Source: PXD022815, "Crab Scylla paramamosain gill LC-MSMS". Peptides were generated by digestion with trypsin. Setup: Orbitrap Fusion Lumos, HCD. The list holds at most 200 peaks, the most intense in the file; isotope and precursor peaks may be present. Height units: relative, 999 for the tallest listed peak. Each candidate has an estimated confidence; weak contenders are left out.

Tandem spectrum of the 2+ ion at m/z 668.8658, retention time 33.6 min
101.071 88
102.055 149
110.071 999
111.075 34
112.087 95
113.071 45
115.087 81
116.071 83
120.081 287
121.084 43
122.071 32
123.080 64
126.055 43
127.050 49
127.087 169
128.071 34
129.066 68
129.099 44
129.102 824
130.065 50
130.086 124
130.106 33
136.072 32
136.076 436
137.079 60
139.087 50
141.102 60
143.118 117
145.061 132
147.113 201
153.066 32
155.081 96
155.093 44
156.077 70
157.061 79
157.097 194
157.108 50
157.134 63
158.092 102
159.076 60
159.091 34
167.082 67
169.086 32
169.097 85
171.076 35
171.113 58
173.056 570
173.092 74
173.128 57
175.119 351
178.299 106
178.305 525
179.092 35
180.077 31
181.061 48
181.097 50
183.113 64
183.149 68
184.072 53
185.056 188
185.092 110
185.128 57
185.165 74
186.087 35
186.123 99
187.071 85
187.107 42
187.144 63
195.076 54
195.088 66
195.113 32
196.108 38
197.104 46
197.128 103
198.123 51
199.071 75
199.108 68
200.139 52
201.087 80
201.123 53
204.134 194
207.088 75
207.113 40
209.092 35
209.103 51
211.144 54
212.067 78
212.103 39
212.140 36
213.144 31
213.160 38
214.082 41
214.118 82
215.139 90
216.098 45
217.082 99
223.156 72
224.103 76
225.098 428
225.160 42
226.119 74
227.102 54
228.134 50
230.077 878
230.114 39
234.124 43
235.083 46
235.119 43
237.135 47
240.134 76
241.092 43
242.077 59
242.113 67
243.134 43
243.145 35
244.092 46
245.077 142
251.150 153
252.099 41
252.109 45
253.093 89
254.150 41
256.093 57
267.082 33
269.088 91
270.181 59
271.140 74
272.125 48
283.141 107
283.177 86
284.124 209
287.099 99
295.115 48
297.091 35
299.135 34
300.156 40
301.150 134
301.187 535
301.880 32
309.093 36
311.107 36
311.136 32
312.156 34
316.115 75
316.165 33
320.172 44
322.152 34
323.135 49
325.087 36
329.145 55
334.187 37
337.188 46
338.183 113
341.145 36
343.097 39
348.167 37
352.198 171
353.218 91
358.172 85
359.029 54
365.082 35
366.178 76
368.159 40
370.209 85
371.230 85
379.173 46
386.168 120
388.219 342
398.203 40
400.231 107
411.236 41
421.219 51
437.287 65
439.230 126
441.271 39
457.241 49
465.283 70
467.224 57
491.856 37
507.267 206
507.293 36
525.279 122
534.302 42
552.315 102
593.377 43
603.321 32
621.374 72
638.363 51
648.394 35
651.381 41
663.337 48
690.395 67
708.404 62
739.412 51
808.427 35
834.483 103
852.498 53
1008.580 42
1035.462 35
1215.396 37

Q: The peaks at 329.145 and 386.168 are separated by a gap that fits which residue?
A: The gap amounts to 57.023; the matching residue is glycine (G) at residue mass 57.021.

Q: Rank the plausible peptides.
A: DGGVGVLTLHSPGK
ID confidence: 0.99
Alternative assignments: n/a

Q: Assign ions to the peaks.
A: 147.113 -> y1 +K | 204.134 -> y2 +G | 301.187 -> y3 +P | 388.219 -> y4 +S | 525.279 -> y5 +H | 638.363 -> y6 +L | 739.412 -> y7 +T | 370.209 -> y7^2+ | 852.498 -> y8 +L | 1008.580 -> y10 +GV | 173.056 -> b2 +DG | 230.077 -> b3 +G | 329.145 -> b4 +V | 386.168 -> b5 +G | 129.102 -> y1-H2O | 130.086 -> y1-NH3 | 186.123 -> y2-H2O | 187.107 -> y2-NH3 | 283.177 -> y3-H2O | 507.267 -> y5-H2O | 834.483 -> y8-H2O | 212.067 -> b3-H2O | 311.136 -> b4-H2O | 368.159 -> b5-H2O | 467.224 -> b6-H2O | 145.061 -> a2 | 301.150 -> a4 | 358.172 -> a5 | 214.118 -> GGV internal | 224.103 -> SPG-H2O internal | 242.113 -> SPG internal | 270.181 -> GVL internal | 271.140 -> GGVG internal | 320.172 -> LHS-H2O internal | 322.152 -> HSP internal | 334.187 -> TLH-H2O internal | 338.183 -> LHS internal | 352.198 -> TLH internal | 371.230 -> GVLT internal | 379.173 -> HSPG internal | 439.230 -> TLHS internal | 465.283 -> LTLH internal | 110.071 -> imm. H | 111.075 -> imm. H 13C | 130.106 -> y1-H2O 13C

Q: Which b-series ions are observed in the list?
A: b2, b3, b4 and b5.

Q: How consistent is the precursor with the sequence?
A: Calc. m/z 668.8646, error +1.8 ppm.

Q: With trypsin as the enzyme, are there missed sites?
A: Zero.